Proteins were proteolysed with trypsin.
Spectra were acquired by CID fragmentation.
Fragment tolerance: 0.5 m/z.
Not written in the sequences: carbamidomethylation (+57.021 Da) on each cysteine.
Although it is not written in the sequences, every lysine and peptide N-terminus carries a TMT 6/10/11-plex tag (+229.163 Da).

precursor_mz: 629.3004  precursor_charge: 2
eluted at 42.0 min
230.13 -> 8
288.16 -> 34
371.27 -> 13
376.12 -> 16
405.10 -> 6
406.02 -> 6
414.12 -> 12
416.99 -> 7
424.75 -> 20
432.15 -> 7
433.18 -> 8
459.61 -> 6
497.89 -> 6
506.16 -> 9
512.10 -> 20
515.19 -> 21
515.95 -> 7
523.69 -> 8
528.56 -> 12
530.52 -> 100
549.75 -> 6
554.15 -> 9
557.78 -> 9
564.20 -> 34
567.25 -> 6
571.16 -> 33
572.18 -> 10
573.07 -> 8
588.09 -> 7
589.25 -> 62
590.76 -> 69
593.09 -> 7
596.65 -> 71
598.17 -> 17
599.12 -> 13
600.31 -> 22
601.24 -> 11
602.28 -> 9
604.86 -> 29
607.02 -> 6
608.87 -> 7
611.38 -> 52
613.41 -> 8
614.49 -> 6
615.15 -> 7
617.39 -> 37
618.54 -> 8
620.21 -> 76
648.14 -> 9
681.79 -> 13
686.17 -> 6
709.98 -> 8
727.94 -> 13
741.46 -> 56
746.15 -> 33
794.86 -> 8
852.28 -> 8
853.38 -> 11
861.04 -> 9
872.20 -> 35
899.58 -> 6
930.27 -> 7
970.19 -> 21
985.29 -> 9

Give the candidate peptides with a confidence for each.
1. S(ph)DSELELR	98%

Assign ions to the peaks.
288.16 (y2) | 414.12 (b2-98) | 416.99 (y3) | 512.10 (b2) | 530.52 (y4) | 571.16 (a3) | 620.21 (prec-18^2) | 746.15 (y6) | 872.20 (b6-98) | 970.19 (b6) | 985.29 (b7-98)

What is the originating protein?
Phosphatidate phosphatase LPIN3 (Lpin3, Q99PI4), residues 218 to 225.

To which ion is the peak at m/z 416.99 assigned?
For m/z 416.99, the assignment is y3: the last 3 residues (ELR), charge 1+.